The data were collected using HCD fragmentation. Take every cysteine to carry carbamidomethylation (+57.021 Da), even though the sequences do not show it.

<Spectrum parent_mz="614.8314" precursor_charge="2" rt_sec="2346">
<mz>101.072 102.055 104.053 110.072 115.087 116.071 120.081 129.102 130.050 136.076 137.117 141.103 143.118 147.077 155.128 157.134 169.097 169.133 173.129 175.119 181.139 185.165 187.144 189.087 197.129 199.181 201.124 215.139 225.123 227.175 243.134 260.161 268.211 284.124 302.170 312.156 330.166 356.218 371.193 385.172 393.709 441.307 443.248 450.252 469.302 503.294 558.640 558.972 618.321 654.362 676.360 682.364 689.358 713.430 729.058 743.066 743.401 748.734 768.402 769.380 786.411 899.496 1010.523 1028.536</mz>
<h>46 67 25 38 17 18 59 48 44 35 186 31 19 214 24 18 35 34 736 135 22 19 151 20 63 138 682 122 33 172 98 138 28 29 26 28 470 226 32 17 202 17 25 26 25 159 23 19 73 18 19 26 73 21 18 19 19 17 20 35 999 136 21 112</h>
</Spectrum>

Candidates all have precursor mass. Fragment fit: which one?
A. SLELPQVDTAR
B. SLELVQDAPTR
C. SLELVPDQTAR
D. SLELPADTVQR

Candidate D.

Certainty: firm, 99%
Peak assignments: 175.119 [y1]; 503.294 [y4]; 618.321 [y5]; 689.358 [y6]; 786.411 [y7]; 393.709 [y7 2+]; 899.496 [y8]; 450.252 [y8 2+]; 1028.536 [y9]; 201.124 [b2]; 330.166 [b3]; 443.248 [b4]; 768.402 [y7-H2O]; 769.380 [y7-NH3]; 1010.523 [y9-H2O]; 312.156 [b3-H2O]; 173.129 [a2]; 302.170 [a3]; 141.103 [internal PA-CO]; 169.097 [internal PA]; 215.139 [internal LE-CO]; 225.123 [internal LE-H2O]; 243.134 [internal LE]; 284.124 [internal PAD]; 356.218 [internal LEL]; 385.172 [internal PADT]; 101.072 [imm. Q]; 102.055 [imm. E]